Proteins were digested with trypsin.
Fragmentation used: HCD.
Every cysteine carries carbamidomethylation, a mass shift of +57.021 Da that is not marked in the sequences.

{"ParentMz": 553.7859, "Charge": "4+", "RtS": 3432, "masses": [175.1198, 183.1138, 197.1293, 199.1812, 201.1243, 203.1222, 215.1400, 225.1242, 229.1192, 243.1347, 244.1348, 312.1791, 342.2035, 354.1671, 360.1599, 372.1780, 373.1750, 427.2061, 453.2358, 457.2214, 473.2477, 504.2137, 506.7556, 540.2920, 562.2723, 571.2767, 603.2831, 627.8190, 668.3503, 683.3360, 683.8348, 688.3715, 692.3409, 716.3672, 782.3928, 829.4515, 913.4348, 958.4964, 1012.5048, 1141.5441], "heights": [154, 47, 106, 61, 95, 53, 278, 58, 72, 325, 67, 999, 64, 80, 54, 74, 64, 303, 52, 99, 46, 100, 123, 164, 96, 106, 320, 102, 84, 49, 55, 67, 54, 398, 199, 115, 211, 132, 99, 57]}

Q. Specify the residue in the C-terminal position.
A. R, arginine.

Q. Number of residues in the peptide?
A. Residue count: 18.

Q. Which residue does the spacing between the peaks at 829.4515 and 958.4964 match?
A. The step is 129.0449; glutamate (E) has residue mass 129.0426 and matches it.

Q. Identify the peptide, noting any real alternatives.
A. DKEMVLLEIEVMNQLN[+0.9840]HR, 0.99

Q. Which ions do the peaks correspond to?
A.
- 175.12: y1
- 201.12: EV-CO internal
- 215.14: LE-CO internal
- 225.12: LE-H2O internal
- 229.12: EV internal
- 243.13: LE internal
- 312.18: y2
- 342.20: IEV internal
- 354.17: EIE-H2O internal
- 360.16: EMV internal
- 372.18: EIE internal
- 373.18: b3
- 427.21: y3
- 457.22: y7^2
- 473.25: EMVL internal
- 504.21: b4
- 506.76: y8^2
- 540.29: y4
- 562.27: y9-H2O^2
- 571.28: y9^2
- 603.28: b5
- 627.82: y10^2
- 668.35: y5
- 683.34: y11-H2O^2
- 683.83: y11-H2O^2 iso1
- 688.37: a6
- 692.34: y11^2
- 716.37: b6
- 782.39: y6
- 829.45: b7
- 913.43: y7
- 958.50: b8
- 1012.50: y8
- 1141.54: y9

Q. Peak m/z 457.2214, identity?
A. m/z 457.2214 is labelled y7^2, which refers to the last 7 residues (MNQLNHR), charge 2+.